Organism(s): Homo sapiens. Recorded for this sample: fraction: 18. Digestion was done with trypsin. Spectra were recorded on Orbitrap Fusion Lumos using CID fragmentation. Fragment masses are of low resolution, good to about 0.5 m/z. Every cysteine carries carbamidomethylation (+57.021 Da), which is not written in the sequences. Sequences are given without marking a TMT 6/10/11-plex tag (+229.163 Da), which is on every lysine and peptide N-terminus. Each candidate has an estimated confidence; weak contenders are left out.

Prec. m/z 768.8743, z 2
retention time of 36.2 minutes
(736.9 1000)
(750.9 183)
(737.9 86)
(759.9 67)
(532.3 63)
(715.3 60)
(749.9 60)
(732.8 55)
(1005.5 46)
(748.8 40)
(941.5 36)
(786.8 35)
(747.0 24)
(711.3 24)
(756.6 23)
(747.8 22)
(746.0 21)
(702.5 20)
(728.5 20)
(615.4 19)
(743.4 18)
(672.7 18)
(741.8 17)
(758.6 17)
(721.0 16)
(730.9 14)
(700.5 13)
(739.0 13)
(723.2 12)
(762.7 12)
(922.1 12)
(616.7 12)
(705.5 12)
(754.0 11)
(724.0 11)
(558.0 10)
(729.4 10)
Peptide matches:
1) AWQGAM[Oxidation]DAGAASR, probability 0.90
Modifications: oxidation on M6 | Elemental formula: C61[13C]4H102N19[15N]O21S | Calculated mass: 1535.7354 Da | Matched intensity: 8% | From protein: Scaffold attachment factor B2 (SAFB2, Q14151) | Position in protein: 861-873 | Taxon: Homo sapiens | Order not fixed by the main ion series: A1-D7, A8-R13
Labelled peaks:
mz,ion
532.3,y6
759.9,prec-H2O 2+
1005.5,b7